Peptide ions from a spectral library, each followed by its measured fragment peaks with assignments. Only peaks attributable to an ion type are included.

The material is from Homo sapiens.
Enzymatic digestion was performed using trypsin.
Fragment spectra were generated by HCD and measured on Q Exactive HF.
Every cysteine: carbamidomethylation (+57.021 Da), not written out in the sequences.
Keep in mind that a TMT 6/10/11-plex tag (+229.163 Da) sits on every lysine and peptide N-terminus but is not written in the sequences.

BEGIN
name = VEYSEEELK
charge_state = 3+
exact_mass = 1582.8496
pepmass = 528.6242
m/z,RA,Ion
136.076,1889,immonium Y
199.071,715,internal SE-H2O
217.082,377,internal SE
230.170,4768,cleaved tag
231.098,331,internal EE-CO
241.082,1637,internal EE-H2O
259.092,576,internal EE
301.244,1545,a1
329.238,2434,b1
376.275,9999,y1
430.286,1186,a2
458.281,6513,b2
489.360,5039,y2
593.350,1355,a3
600.392,926,y3-H2O
618.402,1636,y3
621.344,3278,b3
680.382,851,a4
690.366,2456,b4-H2O
708.376,2539,b4
729.434,383,y4-H2O
747.444,707,y4
809.424,1328,a5
819.409,579,b5-H2O
837.419,2712,b5
938.466,623,a6
966.462,1168,b6
1095.505,317,b7
END
Confidence: very strong, 99%